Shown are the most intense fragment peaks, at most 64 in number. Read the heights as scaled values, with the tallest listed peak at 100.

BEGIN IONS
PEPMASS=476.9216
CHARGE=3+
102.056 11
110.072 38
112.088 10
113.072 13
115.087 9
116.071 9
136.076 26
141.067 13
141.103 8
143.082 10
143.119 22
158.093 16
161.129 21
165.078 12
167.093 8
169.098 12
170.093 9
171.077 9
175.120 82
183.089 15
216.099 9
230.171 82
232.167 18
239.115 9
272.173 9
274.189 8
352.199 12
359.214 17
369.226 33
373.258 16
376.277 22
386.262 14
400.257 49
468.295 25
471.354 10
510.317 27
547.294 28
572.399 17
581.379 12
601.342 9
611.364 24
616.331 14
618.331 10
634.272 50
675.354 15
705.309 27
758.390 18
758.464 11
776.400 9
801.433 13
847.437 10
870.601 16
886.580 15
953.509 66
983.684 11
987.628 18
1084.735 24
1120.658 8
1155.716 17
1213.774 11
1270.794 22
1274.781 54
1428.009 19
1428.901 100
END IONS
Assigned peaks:
mz,ion
102.056,Imm-E
110.072,Imm-H
112.088,Imm-R-NH3
158.093,y1-NH3
175.120,y1
230.171,cleaved tag
274.189,y2
352.199,int ITH
359.214,b1
373.258,y3
510.317,y4
611.364,y5
634.272,b3
705.309,b4
Peptide matches:
1) [+229.1629]-EC[+57.0215]DAITHVVR (prob. 0.99)
PTMs: a TMT 6/10/11-plex tag on the N-terminus and carbamidomethylation on C2
Calculated monoisotopic mass: 1427.7394 Da
Precursor mass error: +2.5 ppm
Share of listed intensity explained: 31%
Backbone bonds with an ion: 8 of 9
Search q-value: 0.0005
Observed mass: 1427.743 Da
Order not fixed by the main ion series: C2-D3

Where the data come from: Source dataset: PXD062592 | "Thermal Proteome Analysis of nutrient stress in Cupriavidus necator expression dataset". This one is from Cupriavidus necator H16. The sample: strain: H16; material: cells. Digested with trypsin. The peptides were measured on Q Exactive. Multiply charged fragments may be listed at their singly charged m/z, since the data were charge-deconvoluted.